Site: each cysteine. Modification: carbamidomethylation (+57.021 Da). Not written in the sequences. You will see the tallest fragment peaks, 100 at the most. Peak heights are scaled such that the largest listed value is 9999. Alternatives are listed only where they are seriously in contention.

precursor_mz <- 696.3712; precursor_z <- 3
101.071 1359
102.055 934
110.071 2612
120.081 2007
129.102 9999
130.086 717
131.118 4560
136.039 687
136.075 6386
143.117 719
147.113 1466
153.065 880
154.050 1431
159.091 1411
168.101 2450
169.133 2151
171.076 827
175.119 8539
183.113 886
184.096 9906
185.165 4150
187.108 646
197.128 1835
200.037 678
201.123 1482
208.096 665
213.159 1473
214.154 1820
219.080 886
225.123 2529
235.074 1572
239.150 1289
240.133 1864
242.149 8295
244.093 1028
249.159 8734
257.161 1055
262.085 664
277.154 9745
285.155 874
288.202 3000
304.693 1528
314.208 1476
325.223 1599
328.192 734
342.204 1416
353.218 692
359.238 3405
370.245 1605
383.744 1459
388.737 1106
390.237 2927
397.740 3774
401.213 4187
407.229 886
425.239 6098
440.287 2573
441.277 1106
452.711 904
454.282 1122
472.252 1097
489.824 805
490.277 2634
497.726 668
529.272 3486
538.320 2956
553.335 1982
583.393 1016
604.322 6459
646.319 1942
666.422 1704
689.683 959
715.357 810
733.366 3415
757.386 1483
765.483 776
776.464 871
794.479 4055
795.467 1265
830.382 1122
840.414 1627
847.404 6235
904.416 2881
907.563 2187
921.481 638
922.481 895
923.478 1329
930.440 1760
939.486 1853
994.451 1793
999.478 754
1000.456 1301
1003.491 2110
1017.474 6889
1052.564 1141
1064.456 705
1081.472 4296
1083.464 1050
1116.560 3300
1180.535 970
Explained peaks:
ion	m/z
imm Q	101.071
imm E	102.055
y1+	175.119
a2+	214.154
b2-NH3+	225.123
b2+	242.149
y2+	288.202
internal KPV	325.223
b3-NH3+	353.218
y3+	359.238
b3+	370.245
b6-H2O++	388.737
b6++	397.740
internal PVK[Succinyl]	425.239
b7++	454.282
y4+	490.277
y8++	497.726
b9-H2O++	538.320
internal KPVK[Succinyl]	553.335
y5+	604.322
y6-H2O+	715.357
y6+	733.366
b6-H2O+	776.464
b6+	794.479
y7-NH3+	830.382
y7+	847.404
b7+	907.563
y15++	923.478
y8-CH4SO+	930.440
y8+	994.451
y9-CH4SO+	1017.474
y9-NH3+	1064.456
y9+	1081.472
y10+	1180.535
Peptide call: LQKPVK[Succinyl]IVSM[Oxidation]NENMALR
Confidence in the match: near certain
Next best: none close
Modifications: succinylation on K6 and oxidation on M10; Chemical formula: C89H155N25O28S2; Calculated monoisotopic mass: 2086.0915 Da; Intensity explained: 41%; Bonds covered: 13 of 16; Protein's organism: Mus musculus; Measured neutral mass: 2086.092 Da; Stretches of unproven order: L1-Q2, P4-K6

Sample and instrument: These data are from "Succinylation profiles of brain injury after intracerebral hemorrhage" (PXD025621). The sample is from Mus musculus. Recorded for this sample: strain: C57BL/6; material: brain tissue; treatment: sham (saline injection); time: 3 days after surgery; extract: succinyllysine-enriched peptides. Digested with trypsin. MS2 spectra: HCD, acquired on Q Exactive HF.